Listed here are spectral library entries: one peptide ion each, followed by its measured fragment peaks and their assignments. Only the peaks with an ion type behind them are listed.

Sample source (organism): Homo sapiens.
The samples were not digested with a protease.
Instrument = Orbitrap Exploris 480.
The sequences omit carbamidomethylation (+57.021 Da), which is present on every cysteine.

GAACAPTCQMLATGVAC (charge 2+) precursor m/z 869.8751
  {133.04, 126} <Imm-C(cam)>
  {179.05, 750} <y1>
  {250.09, 1000} <y2>
  {329.18, 94} <int(ATGV)>
  {349.16, 70} <y3>
  {360.13, 119} <b4>
  {406.17, 70} <y4>
  {431.17, 202} <b5>
  {507.22, 145} <y5>
  {578.26, 122} <y6>
  {731.32, 116} <int(PTCQML)>
  {1048.40, 109} <b10>
  {1161.49, 112} <b11>
  {1232.52, 99} <b12>
  {1308.57, 91} <y12>
  {1390.59, 104} <b14>
  {1489.66, 79} <b15>
Estimated confidence: 99%

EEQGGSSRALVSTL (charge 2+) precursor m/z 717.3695
  {101.07, 330} <Imm-Q>
  {102.06, 105} <a1>
  {132.10, 206} <y1>
  {161.09, 195} <int(ST-CO)>
  {171.08, 80} <int(ST-H2O)>
  {189.09, 677} <int(ST)>
  {215.14, 178} <y2-H2O>
  {231.10, 181} <a2>
  {233.15, 703} <y2>
  {241.08, 269} <b2-H2O>
  {258.11, 79} <int(EQ)>
  {259.09, 202} <b2>
  {302.17, 215} <y3-H2O>
  {320.18, 383} <y3>
  {369.14, 220} <b3-H2O>
  {387.15, 114} <b3>
  {426.16, 80} <b4-H2O>
  {442.70, 118} <b9-H2O²⁺>
  {499.24, 126} <b10-H2O²⁺>
  {508.25, 152} <b10²⁺>
  {548.77, 79} <b11-H2O²⁺>
  {557.78, 131} <b11²⁺>
  {579.32, 194} <y12-H2O²⁺>
  {588.32, 92} <y12²⁺>
  {592.29, 164} <b12-H2O²⁺>
  {846.51, 120} <y8>
  {884.39, 246} <b9-H2O>
  {902.39, 138} <b9>
  {987.49, 111} <a10>
  {990.56, 247} <y10>
  {997.47, 381} <b10-H2O>
  {1015.48, 564} <b10>
  {1047.58, 801} <y11>
  {1086.56, 176} <a11>
  {1096.54, 412} <b11-H2O>
  {1114.55, 1000} <b11>
  {1175.64, 280} <y12>
  {1183.57, 259} <b12-H2O>
  {1201.58, 350} <b12>
  {1284.62, 79} <b13-H2O>
Estimated confidence: 99%

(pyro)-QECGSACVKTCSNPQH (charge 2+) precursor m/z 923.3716
  {110.07, 274} <Imm-H>
  {133.04, 56} <Imm-C(cam)>
  {156.08, 1000} <y1>
  {226.12, 140} <int(PQ)>
  {266.12, 30} <y2-H2O>
  {267.11, 47} <y2-NH3>
  {284.14, 43} <y2>
  {363.18, 34} <y3-H2O>
  {381.19, 650} <y3>
  {401.11, 101} <b3>
  {458.14, 115} <b4>
  {495.23, 54} <y4>
  {517.17, 50} <a5>
  {527.16, 218} <b5-H2O>
  {545.17, 170} <b5>
  {582.26, 75} <y5>
  {598.19, 284} <b6-H2O>
  {615.77, 89} <y10²⁺>
  {651.29, 91} <y11²⁺>
  {694.80, 42} <y12²⁺>
  {723.31, 61} <y13²⁺>
  {742.30, 106} <y6>
  {776.23, 107} <b7>
  {803.34, 113} <y14²⁺>
  {837.33, 45} <b15-NH3²⁺>
  {843.34, 299} <y7>
  {875.30, 46} <b8>
  {914.37, 281} <p-H2O²⁺>
  {914.86, 465} <p-NH3²⁺>
  {954.42, 46} <y8-NH3>
  {971.44, 388} <y8>
  {1070.51, 148} <y9>
  {1076.46, 32} <a10>
  {1104.45, 104} <b10>
  {1213.52, 43} <y10-NH3>
  {1230.53, 160} <y10>
  {1264.48, 65} <b11>
  {1301.58, 93} <y11>
  {1447.55, 55} <b13-H2O>
  {1448.53, 54} <b13-NH3>
  {1465.55, 405} <b13>
  {1690.67, 187} <b15>
Estimated confidence: 99%

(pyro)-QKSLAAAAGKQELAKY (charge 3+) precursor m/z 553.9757
  {101.07, 184} <Imm-Q>
  {102.06, 227} <Imm-E>
  {136.08, 635} <Imm-Y>
  {173.13, 209} <int(SL-CO)>
  {182.08, 615} <y1>
  {186.12, 212} <int(GK)>
  {200.14, 374} <int(AK)>
  {201.12, 203} <int(SL)>
  {222.12, 204} <b2-H2O>
  {240.13, 1000} <b2>
  {309.16, 175} <b3-H2O>
  {310.18, 503} <y2>
  {327.17, 284} <b3>
  {343.20, 168} <int(SLAA)>
  {381.22, 195} <y3>
  {412.26, 189} <a4>
  {440.25, 334} <b4>
  {494.30, 200} <y4>
  {504.28, 312} <y9²⁺>
  {511.29, 337} <b5>
  {539.80, 348} <y10²⁺>
  {548.30, 429} <p-NH3³⁺>
  {575.32, 630} <y11²⁺>
  {582.33, 393} <b6>
  {583.81, 218} <b12²⁺>
  {610.84, 745} <y12²⁺>
  {623.35, 172} <y5>
  {653.37, 386} <b7>
  {667.38, 270} <y13²⁺>
  {675.87, 187} <b14²⁺>
  {710.90, 905} <y14²⁺>
  {724.40, 200} <b8>
  {739.92, 237} <b15²⁺>
  {751.40, 274} <y6>
  {1007.55, 188} <y9>
Estimated confidence: 99%

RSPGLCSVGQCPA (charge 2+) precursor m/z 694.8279
  {133.04, 172} <Imm-C(cam)>
  {186.09, 58} <int(GQ)>
  {187.11, 1000} <y2>
  {244.14, 113} <b2>
  {329.13, 45} <y3-H2O>
  {346.12, 113} <int(GQC)>
  {347.14, 327} <y3>
  {420.21, 40} <b8-H2O²⁺>
  {511.30, 99} <b5>
  {521.76, 62} <b10²⁺>
  {532.22, 51} <y5>
  {601.78, 227} <b11²⁺>
  {671.33, 110} <b6>
  {685.82, 46} <p-H2O²⁺>
  {758.36, 88} <b7>
  {829.44, 76} <a8>
  {857.43, 301} <b8>
  {914.45, 107} <b9>
  {1014.52, 82} <a10>
  {1042.51, 464} <b10>
  {1145.51, 61} <y11>
  {1174.55, 169} <a11>
  {1202.54, 657} <b11>
Estimated confidence: 99%